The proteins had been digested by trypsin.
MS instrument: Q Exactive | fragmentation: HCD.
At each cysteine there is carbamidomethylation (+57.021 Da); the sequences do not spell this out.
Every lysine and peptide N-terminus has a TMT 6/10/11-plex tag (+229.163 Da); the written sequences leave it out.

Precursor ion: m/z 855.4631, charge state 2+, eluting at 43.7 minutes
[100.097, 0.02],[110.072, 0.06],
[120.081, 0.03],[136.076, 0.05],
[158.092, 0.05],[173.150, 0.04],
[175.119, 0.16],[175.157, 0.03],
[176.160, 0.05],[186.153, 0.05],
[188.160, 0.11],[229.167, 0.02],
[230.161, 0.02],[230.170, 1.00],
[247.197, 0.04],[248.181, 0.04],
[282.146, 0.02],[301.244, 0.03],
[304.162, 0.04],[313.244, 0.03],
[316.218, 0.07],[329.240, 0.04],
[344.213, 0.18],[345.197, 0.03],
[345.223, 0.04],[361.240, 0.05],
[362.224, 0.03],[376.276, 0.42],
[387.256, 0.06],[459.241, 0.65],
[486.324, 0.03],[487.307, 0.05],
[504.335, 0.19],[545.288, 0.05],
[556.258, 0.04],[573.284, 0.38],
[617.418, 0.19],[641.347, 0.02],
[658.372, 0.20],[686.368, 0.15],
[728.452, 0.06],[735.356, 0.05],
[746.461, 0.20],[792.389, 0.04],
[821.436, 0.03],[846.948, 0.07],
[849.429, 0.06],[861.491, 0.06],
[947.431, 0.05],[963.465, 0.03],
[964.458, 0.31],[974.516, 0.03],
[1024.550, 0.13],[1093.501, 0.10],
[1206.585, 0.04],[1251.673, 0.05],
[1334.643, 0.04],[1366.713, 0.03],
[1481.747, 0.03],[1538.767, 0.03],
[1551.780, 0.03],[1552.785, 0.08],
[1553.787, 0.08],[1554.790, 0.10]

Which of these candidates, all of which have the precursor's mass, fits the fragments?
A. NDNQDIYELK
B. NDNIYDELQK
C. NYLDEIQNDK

NDNIYDELQK, choice B. Counting the matched b and y ions gives 7 for A, 17 for B and 4 for C.

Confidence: 99%
Fragment assignments: 136.076 is imm(Y); 230.170 is whole tag; 316.218 is a1+; 344.213 is b1+; 376.276 is y1+; 459.241 is b2+; 486.324 is y2-H2O+; 487.307 is y2-NH3+; 504.335 is y2+; 545.288 is a3+; 556.258 is b3-NH3+; 573.284 is b3+; 617.418 is y3+; 658.372 is a4+; 686.368 is b4+; 728.452 is y4-H2O+; 746.461 is y4+; 821.436 is a5+; 846.948 is precursor-NH3++; 849.429 is b5+; 861.491 is y5+; 947.431 is b6-NH3+; 964.458 is b6+; 1024.550 is y6+; 1093.501 is b7+; 1206.585 is b8+; 1251.673 is y8+; 1334.643 is b9+; 1366.713 is y9+